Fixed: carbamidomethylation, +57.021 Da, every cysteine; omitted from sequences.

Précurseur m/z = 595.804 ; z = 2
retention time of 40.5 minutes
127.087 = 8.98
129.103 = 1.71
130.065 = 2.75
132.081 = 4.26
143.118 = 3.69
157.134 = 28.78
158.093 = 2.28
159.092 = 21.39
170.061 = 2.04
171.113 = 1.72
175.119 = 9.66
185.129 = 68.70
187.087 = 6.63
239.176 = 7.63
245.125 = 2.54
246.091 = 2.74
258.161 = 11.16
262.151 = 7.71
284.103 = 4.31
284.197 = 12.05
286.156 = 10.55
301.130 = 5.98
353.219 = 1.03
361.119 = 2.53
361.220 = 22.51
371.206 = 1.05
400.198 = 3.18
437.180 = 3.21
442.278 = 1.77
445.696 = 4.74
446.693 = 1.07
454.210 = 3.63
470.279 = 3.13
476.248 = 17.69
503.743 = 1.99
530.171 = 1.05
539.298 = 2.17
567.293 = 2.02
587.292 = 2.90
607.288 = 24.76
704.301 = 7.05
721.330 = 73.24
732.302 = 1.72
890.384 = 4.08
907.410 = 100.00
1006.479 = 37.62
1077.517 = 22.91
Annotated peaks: 907.410 y7, 721.330 y6, 185.129 b2, 1006.479 y8, 157.134 a2, 607.288 y5, 1077.517 y9, 361.220 y3, 159.092 imm W, 476.248 y4, 284.197 b3, 258.161 VW-CO internal, 286.156 VW internal, 175.119 y1, 262.151 y2, 704.301 y6-NH3, 301.130 WN internal, 445.696 y7-NH3++, 890.384 y7-NH3, 143.118 AV-CO internal, 454.210 y7++, 400.198 VWN internal, 470.279 b4, 587.292 parent-NH3++, 246.091 NM internal, 245.125 y2-NH3, 361.119 NMD internal, 158.093 y1-NH3, 567.293 b5-NH3, 503.743 y8++, 171.113 AV internal
Rank 1: IAVWNMDVSR
Confidence: very strong
Modifications: none; Calculated monoisotopic mass: 1189.5914 Da; Matched intensity: 91%; Backbone bonds with an ion: 9 of 9; Protein: WD repeat and FYVE domain-containing protein 1 (WDFY1, Q8IWB7); Position in protein: 266-275; Protein's organism: Homo sapiens; Measured neutral mass: 1189.593 Da; Residues whose order the peaks leave open: none

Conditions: The sample analysed here came from Homo sapiens. Fragmentation: HCD.